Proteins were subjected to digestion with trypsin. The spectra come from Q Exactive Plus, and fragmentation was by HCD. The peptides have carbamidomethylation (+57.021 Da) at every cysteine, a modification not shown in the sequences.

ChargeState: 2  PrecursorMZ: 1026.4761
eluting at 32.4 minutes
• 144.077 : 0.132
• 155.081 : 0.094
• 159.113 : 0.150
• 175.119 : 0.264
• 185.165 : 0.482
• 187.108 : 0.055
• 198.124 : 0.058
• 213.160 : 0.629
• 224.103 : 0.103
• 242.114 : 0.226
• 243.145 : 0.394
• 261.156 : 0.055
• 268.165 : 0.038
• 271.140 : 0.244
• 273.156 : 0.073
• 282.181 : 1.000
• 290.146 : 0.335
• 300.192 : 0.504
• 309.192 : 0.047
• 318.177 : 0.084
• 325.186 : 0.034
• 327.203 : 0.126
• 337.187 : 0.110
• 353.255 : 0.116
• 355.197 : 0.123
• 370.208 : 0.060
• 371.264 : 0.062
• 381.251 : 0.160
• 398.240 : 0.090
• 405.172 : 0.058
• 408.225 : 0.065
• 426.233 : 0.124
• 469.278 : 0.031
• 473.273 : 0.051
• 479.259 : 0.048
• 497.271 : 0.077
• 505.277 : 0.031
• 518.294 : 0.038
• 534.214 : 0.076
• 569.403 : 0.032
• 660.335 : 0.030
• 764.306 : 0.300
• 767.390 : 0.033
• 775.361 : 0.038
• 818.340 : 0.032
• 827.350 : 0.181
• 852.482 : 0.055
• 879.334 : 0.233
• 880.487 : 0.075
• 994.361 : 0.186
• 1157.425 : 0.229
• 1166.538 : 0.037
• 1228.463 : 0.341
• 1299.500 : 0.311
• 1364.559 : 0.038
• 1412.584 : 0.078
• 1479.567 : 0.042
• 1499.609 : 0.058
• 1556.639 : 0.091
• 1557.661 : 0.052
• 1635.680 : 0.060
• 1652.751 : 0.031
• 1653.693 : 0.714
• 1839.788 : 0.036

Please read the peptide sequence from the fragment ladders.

With m/z 1026.4761 and charge 2+, the precursor has a neutral mass of 2050.938 Da.

Reading the y ions from the C-terminus, with water plus a proton (19.018) as the start:
y1 175.119: +156.101 = R
y2 290.146: +115.027 = D
y3 405.172: +115.026 = possibly D
y4 534.214: +129.042 = E
y6 764.306: +230.092 = a mass that would fit E + T, or M + V
y7 879.334: +115.028 = D
y8 994.361: +115.027 = D
y9 1157.425: +163.064 = Y
y10 1228.463: +71.038 = A
y11 1299.500: +71.037 = A
y12 1412.584: +113.084 = L/I
y13 1499.609: +87.025 = S
y14 1556.639: +57.030 = G
y15 1653.693: +97.054 = P
y 1839.788: +186.095 = a mass that would fit W, or S + V
Intact peptide (MH+) less the final y ion: 212.16 = a mass that would fit L/I + V

In the b series, reading runs from the N-terminus and begins at a proton (1.007):
b2 213.160: +212.153 = a mass that would fit L/I + V
b3 300.192: +87.032 = S

b 300.192 plus y 1653.693 differs from the neutral mass plus two protons by 99.07 = V

From these steps alone: <212.153>SVPGSLAAYDD<230.092>E<115.026>DR. I and L are not distinguished.

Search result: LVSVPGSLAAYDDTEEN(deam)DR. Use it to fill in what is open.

212.153 Da is LV, whose residues add up to 212.152.
230.092 Da is TE, whose residues add up to 230.090.
115.026 Da is N(deam), whose residues add up to 115.027.
The peptide's calculated mass is 2050.933 Da.

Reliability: 0.99
Identified fragments:
155.081  internal PG
159.113  internal VS-CO
175.119  y1
185.165  a2
187.108  internal VS
213.160  b2
224.103  internal PGS-H2O
242.114  internal PGS
282.181  b3-H2O
290.146  y2
300.192  b3
355.197  internal PGSL
381.251  b4-H2O
405.172  y3
426.233  internal PGSLA
497.271  internal PGSLAA
534.214  y4
764.306  y6
818.340  y15-H2O^2
827.350  y15^2
879.334  y7
994.361  y8
1157.425  y9
1228.463  y10
1299.500  y11
1412.584  y12
1499.609  y13
1556.639  y14
1635.680  y15-H2O
1653.693  y15
1839.788  y17